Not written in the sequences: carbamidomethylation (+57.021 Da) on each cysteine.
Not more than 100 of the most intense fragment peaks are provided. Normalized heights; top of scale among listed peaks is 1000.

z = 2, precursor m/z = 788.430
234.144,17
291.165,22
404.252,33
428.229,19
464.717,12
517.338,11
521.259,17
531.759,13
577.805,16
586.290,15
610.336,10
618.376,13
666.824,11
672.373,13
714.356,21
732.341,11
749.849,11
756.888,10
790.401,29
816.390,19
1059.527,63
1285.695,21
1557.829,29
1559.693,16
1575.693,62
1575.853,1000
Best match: RVGDTGQMLTLIGSK, 0.99
Calculated mass: 1574.8450 Da | Matched intensity: 84% | Observed mass: 1574.845 Da | Stretches of unproven order: R1-D4, T5-G6, M8-L9, S14-K15
Assignments: 234.144 y2; 291.165 y3; 404.252 y4; 428.229 b4; 517.338 y5; 521.259 b10-H2O++; 577.805 b11-H2O++; 586.290 b6; 618.376 y6; 714.356 b7; 1059.527 b10; 1285.695 b12; 1575.853 precursor

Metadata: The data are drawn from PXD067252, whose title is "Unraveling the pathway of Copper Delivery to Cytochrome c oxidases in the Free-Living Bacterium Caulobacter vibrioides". The material is from Caulobacter vibrioides NA1000. Recorded for this sample: strain: NA1000; material: whole cells. Peptides were generated by digestion with trypsin. Spectra were acquired on timsTOF Pro.